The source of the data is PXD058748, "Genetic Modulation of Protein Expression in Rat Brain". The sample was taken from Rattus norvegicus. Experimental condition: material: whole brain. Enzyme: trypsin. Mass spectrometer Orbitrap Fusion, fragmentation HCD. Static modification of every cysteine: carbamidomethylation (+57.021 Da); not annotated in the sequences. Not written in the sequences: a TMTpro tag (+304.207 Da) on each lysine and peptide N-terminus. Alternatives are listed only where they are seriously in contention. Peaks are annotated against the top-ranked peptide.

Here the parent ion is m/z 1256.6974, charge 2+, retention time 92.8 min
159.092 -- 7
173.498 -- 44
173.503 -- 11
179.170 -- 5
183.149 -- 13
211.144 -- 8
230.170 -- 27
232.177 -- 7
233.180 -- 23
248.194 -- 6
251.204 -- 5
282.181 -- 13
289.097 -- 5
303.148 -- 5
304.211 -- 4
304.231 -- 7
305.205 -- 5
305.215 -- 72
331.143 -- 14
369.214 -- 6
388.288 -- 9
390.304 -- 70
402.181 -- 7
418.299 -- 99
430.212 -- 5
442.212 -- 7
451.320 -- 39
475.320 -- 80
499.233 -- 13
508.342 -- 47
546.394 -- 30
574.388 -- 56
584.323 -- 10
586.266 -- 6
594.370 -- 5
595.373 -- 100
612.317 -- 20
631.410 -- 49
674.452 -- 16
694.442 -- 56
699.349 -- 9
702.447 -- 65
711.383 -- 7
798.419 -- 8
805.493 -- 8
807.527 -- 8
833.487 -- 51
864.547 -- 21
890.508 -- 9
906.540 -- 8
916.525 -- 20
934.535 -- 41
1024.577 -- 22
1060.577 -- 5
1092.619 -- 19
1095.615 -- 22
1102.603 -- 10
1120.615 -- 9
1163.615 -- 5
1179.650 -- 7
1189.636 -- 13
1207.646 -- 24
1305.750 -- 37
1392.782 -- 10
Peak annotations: 451.320 is y1 +K | 508.342 is y2 +G | 595.373 is y3 +S | 694.442 is y4 +V | 807.527 is y5 +I | 864.547 is y6 +G | 1024.577 is y7 +C | 1095.615 is y8 +A | 1305.750 is y10 +PL | 1392.782 is y11 +S | 418.299 is b1 +I | 475.320 is b2 +G | 574.388 is b3 +V | 631.410 is b4 +G | 702.447 is b5 +A | 833.487 is b6 +M | 934.535 is b7 +T | 1120.615 is b8 +W | 1207.646 is b9 +S | 916.525 is b7-H2O | 1102.603 is b8-H2O | 1189.636 is b9-H2O | 390.304 is a1 | 546.394 is a3 | 674.452 is a5 | 805.493 is a6 | 906.540 is a7 | 1092.619 is a8 | 1179.650 is a9 | 183.149 is int. PL-CO | 211.144 is int. PL | 282.181 is int. PLA | 289.097 is int. ACG | 331.143 is int. CGI | 369.214 is int. SPLA | 402.181 is int. LACG | 430.212 is int. CGIV | 442.212 is int. PLAC | 499.233 is int. PLACG | 612.317 is int. PLACGI | 159.092 is imm W | 305.215 is cleaved tag
Candidates, best first:
#1 IGVGAMTWSPLACGIVSGK: confident
Molecular formula: C100[13C]14H188N24[15N]4O30S2
Theoretical neutral mass: 2511.3839 Da
Matched intensity: 85%
Source protein: Voltage-gated potassium channel subunit beta-2 (Kcnab2, P62483)
Protein positions: 236-254
Protein's organism: Rattus norvegicus